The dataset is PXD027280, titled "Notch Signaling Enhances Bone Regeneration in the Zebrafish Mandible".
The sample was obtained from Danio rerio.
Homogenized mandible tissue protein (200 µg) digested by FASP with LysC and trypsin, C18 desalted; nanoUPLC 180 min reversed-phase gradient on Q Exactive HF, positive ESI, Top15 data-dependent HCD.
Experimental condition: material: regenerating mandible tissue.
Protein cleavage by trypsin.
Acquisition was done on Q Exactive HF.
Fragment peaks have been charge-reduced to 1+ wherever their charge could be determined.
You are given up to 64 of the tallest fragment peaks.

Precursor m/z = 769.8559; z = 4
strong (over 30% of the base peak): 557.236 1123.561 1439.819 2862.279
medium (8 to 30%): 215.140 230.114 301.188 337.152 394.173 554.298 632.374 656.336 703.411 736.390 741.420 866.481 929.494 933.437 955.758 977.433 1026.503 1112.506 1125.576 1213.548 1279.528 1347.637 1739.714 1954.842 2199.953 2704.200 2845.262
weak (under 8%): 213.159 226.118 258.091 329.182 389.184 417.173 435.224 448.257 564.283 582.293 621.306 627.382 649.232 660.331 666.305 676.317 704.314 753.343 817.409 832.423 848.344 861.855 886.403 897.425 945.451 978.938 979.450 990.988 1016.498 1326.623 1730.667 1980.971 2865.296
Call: TLSAGSHAEHEGKPYC[Carbamidomethyl]NNPC[Carbamidomethyl]YAALFGPK 90%
Modifications: carbamidomethylation on C16 and carbamidomethylation on C20
Theoretical neutral mass: 3075.3967 Da
Matched intensity: 40%
Backbone bonds with an ion: 11 of 27
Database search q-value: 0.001
Source protein: Cysteine-rich protein 1 (crip1, Q5BKV7)
Residues: 37-64
Organism: Danio rerio
Precursor neutral mass: 3075.394 Da
Stretches of unproven order: T1-L2, S3-A4, G5-K13, P14-C16, A23-L24, G26-K28
Interpreted peaks:
m/z 215.140: b2
m/z 301.188: y3
m/z 329.182: int. LSAG
m/z 448.257: y4
m/z 632.374: y6
m/z 676.317: y12²⁺
m/z 703.411: y7
m/z 866.481: y8
m/z 886.403: y15²⁺
m/z 977.433: b18²⁺
m/z 1026.503: y9
m/z 1123.561: y10
m/z 2704.200: y24
m/z 2845.262: y26-NH3
m/z 2862.279: y26